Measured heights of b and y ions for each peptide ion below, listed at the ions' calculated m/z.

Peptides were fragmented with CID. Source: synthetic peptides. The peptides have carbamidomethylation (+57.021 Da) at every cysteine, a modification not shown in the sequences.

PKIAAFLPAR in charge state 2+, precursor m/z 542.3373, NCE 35
* 175.119; 32 "y(1)"
* 226.155; 393 "b(2)"
* 241.160; 3 "b(5)^2+"
* 246.156; 9 "y(2)"
* 302.184; 4 "y(5)^2+"
* 339.239; 356 "b(3)"
* 343.209; 221 "y(3)"
* 371.237; 6 "b(7)^2+"
* 373.221; 5 "y(7)^2+"
* 410.276; 286 "b(4)"
* 419.763; 15 "b(8)^2+"
* 429.763; 27 "y(8)^2+"
* 455.281; 13 "b(9)^2+"
* 456.293; 216 "y(4)"
* 481.313; 265 "b(5)"
* 493.811; 205 "y(9)^2+"
* 603.361; 452 "y(5)"
* 628.382; 149 "b(6)"
* 674.398; 534 "y(6)"
* 741.466; 203 "b(7)"
* 745.436; 855 "y(7)"
* 838.519; 42 "b(8)"
* 858.520; 1000 "y(8)"
* 909.556; 28 "b(9)"
* 986.615; 22 "y(9)"

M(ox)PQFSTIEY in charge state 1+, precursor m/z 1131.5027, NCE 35
* 373.154; 178 "b(3)"
* 424.208; 6 "y(3)"
* 520.222; 257 "b(4)"
* 525.255; 97 "y(4)"
* 607.254; 160 "b(5)"
* 612.288; 19 "y(5)"
* 708.302; 174 "b(6)"
* 759.356; 111 "y(6)"
* 821.386; 879 "b(7)"
* 887.415; 208 "y(7)"
* 950.429; 1000 "b(8)"
* 984.467; 38 "y(8)"

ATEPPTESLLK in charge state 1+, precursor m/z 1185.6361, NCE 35
* 373.281; 3 "y(3)"
* 399.187; 3 "b(4)"
* 460.313; 58 "y(4)"
* 496.240; 5 "b(5)"
* 589.356; 28 "y(5)"
* 597.288; 33 "b(6)"
* 690.403; 26 "y(6)"
* 726.330; 42 "b(7)"
* 787.456; 32 "y(7)"
* 813.362; 36 "b(8)"
* 884.509; 1000 "y(8)"
* 926.447; 109 "b(9)"
* 1013.551; 42 "y(9)"
* 1039.531; 145 "b(10)"
* 1114.599; 12 "y(10)"

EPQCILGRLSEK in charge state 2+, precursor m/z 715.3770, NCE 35
* 227.103; 2 "b(2)"
* 276.155; 33 "y(2)"
* 345.201; 10 "y(6)^2+"
* 355.161; 6 "b(3)"
* 363.187; 84 "y(3)"
* 458.285; 24 "y(8)^2+"
* 476.271; 71 "y(4)"
* 515.192; 21 "b(4)"
* 534.287; 11 "b(9)^2+"
* 538.300; 24 "y(9)^2+"
* 577.803; 14 "b(10)^2+"
* 602.329; 111 "y(10)^2+"
* 628.276; 31 "b(5)"
* 632.373; 51 "y(5)"
* 642.324; 49 "b(11)^2+"
* 650.856; 1000 "y(11)^2+"
* 689.394; 270 "y(6)"
* 741.360; 19 "b(6)"
* 798.381; 16 "b(7)"
* 802.478; 219 "y(7)"
* 915.562; 55 "y(8)"
* 954.483; 57 "b(8)"
* 1067.567; 53 "b(9)"
* 1075.593; 84 "y(9)"
* 1154.599; 44 "b(10)"
* 1203.651; 25 "y(10)"
* 1283.641; 130 "b(11)"
* 1300.704; 2 "y(11)"

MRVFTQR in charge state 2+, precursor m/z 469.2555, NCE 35
* 175.119; 343 "y(1)"
* 276.150; 3 "y(4)^2+"
* 288.149; 284 "b(2)"
* 303.178; 61 "y(2)"
* 318.170; 34 "b(5)^2+"
* 382.200; 15 "b(6)^2+"
* 387.217; 118 "b(3)"
* 404.225; 288 "y(3)"
* 534.286; 317 "b(4)"
* 551.294; 499 "y(4)"
* 635.333; 202 "b(5)"
* 650.362; 1000 "y(5)"
* 763.392; 552 "b(6)"
* 806.463; 3 "y(6)"

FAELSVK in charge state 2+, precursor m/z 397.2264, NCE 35
* 147.113; 21 "y(1)"
* 219.113; 391 "b(2)"
* 246.181; 13 "y(2)"
* 288.174; 3 "y(5)^2+"
* 323.692; 2 "y(6)^2+"
* 333.213; 68 "y(3)"
* 348.155; 65 "b(3)"
* 446.297; 163 "y(4)"
* 461.239; 21 "b(4)"
* 548.271; 7 "b(5)"
* 575.340; 1000 "y(5)"
* 646.377; 295 "y(6)"
* 647.340; 61 "b(6)"

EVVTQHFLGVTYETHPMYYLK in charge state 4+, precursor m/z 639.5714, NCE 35
* 212.134; 2 "y(3)^2+"
* 229.118; 138 "b(2)"
* 260.197; 14 "y(2)"
* 293.665; 4 "y(4)^2+"
* 328.187; 38 "b(3)"
* 347.680; 48 "b(6)^2+"
* 351.513; 11 "y(8)^3+"
* 359.186; 9 "y(5)^2+"
* 407.712; 65 "y(6)^2+"
* 421.214; 74 "b(7)^2+"
* 423.260; 35 "y(3)"
* 429.234; 59 "b(4)"
* 448.881; 29 "y(10)^3+"
* 476.241; 76 "y(7)^2+"
* 477.756; 72 "b(8)^2+"
* 482.564; 119 "y(11)^3+"
* 506.267; 45 "b(9)^2+"
* 515.587; 44 "y(12)^3+"
* 526.765; 175 "y(8)^2+"
* 534.594; 32 "y(13)^3+"
* 555.801; 46 "b(10)^2+"
* 557.293; 82 "b(5)"
* 572.289; 47 "y(14)^3+"
* 581.290; 95 "b(15)^3+"
* 586.324; 72 "y(4)"
* 591.287; 73 "y(9)^2+"
* 606.325; 48 "b(11)^2+"
* 613.641; 60 "b(16)^3+"
* 621.311; 348 "y(15)^3+"
* 657.321; 15 "b(17)^3+"
* 672.818; 240 "y(10)^2+"
* 687.856; 18 "b(12)^2+"
* 694.352; 65 "b(6)"
* 717.364; 66 "y(5)"
* 723.342; 584 "y(11)^2+"
* 752.378; 74 "b(13)^2+"
* 772.876; 83 "y(12)^2+"
* 801.387; 1000 "y(13)^2+"
* 803.724; 84 "b(20)^3+"
* 809.412; 243 "y(20)^3+"
* 814.417; 159 "y(6)"
* 841.420; 29 "b(7)"
* 857.929; 423 "y(14)^2+"
* 871.431; 39 "b(15)^2+"
* 931.463; 121 "y(15)^2+"
* 951.476; 31 "y(7)"
* 954.504; 12 "b(8)"
* 1011.526; 12 "b(9)"
* 1052.523; 22 "y(8)"
* 1064.022; 12 "y(17)^2+"
* 1067.009; 33 "b(18)^2+"
* 1110.594; 35 "b(10)"
* 1114.546; 12 "y(18)^2+"
* 1148.541; 33 "b(19)^2+"
* 1181.566; 14 "y(9)"
* 1211.642; 2 "b(11)"
* 1344.629; 4 "y(10)"

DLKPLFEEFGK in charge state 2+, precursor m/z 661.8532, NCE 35
* 204.134; 3 "y(2)"
* 229.118; 3 "b(2)"
* 305.148; 1 "y(5)^2+"
* 351.203; 23 "y(3)"
* 357.213; 11 "b(3)"
* 435.224; 1 "y(7)^2+"
* 454.266; 3 "b(4)"
* 480.245; 21 "y(4)"
* 483.750; 28 "y(8)^2+"
* 547.798; 286 "y(9)^2+"
* 560.290; 2 "b(9)^2+"
* 567.350; 10 "b(5)"
* 588.800; 2 "b(10)^2+"
* 604.340; 245 "y(10)^2+"
* 609.288; 23 "y(5)"
* 714.419; 12 "b(6)"
* 756.356; 30 "y(6)"
* 843.461; 18 "b(7)"
* 869.440; 13 "y(7)"
* 966.493; 1000 "y(8)"
* 972.504; 29 "b(8)"
* 1094.588; 22 "y(9)"
* 1119.572; 11 "b(9)"
* 1176.594; 10 "b(10)"
* 1207.672; 1 "y(10)"

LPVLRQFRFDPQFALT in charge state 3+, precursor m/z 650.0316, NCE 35
* 233.150; 15 "y(2)"
* 304.187; 4 "y(3)"
* 310.213; 1 "b(3)"
* 354.232; 1 "b(6)^2+"
* 423.297; 1 "b(4)"
* 451.255; 5 "y(4)"
* 505.817; 8 "b(8)^2+"
* 579.314; 6 "y(5)"
* 579.351; 6 "b(9)^2+"
* 579.398; 6 "b(5)"
* 621.319; 5 "y(10)^2+"
* 636.864; 185 "b(10)^2+"
* 676.366; 8 "y(6)"
* 685.349; 5 "y(11)^2+"
* 685.391; 5 "b(11)^2+"
* 749.420; 117 "b(12)^2+"
* 763.399; 1 "y(12)^2+"
* 791.393; 2 "y(7)"
* 819.941; 1 "y(13)^2+"
* 822.954; 178 "b(13)^2+"
* 858.473; 1000 "b(14)^2+"
* 869.475; 7 "y(14)^2+"
* 915.015; 569 "b(15)^2+"
* 918.002; 4 "y(15)^2+"
* 938.462; 1 "y(8)"
* 1094.563; 1 "y(9)"
* 1272.721; 2 "b(10)"

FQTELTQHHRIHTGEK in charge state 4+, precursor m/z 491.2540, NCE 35
* 147.113; 3 "y(1)"
* 167.092; 1 "y(3)^2+"
* 217.616; 1 "y(4)^2+"
* 276.134; 103 "b(2)"
* 276.155; 103 "y(2)"
* 280.828; 1 "y(7)^3+"
* 286.145; 1 "y(5)^2+"
* 326.514; 2 "y(8)^3+"
* 333.177; 2 "y(3)"
* 372.200; 10 "y(9)^3+"
* 377.182; 8 "b(3)"
* 414.887; 4 "y(10)^3+"
* 420.738; 6 "y(7)^2+"
* 426.883; 1 "b(10)^3+"
* 434.225; 6 "y(4)"
* 448.569; 12 "y(11)^3+"
* 464.577; 2 "b(11)^3+"
* 486.264; 2 "y(12)^3+"
* 489.267; 1 "y(8)^2+"
* 493.241; 1 "b(8)^2+"
* 506.225; 3 "b(4)"
* 510.264; 1 "b(12)^3+"
* 529.278; 39 "y(13)^3+"
* 561.770; 1 "b(9)^2+"
* 562.953; 1000 "b(14)^3+"
* 562.961; 1000 "y(14)^3+"
* 571.283; 3 "y(5)"
* 605.647; 21 "y(15)^3+"
* 605.968; 63 "b(15)^3+"
* 619.309; 2 "b(5)"
* 621.826; 11 "y(10)^2+"
* 672.350; 23 "y(11)^2+"
* 684.367; 2 "y(6)"
* 696.363; 1 "b(11)^2+"
* 720.356; 6 "b(6)"
* 728.892; 45 "y(12)^2+"
* 793.413; 5 "y(13)^2+"
* 840.469; 1 "y(7)"
* 843.927; 1 "b(14)^2+"
* 843.937; 1 "y(14)^2+"
* 907.966; 1 "y(15)^2+"
* 977.528; 1 "y(8)"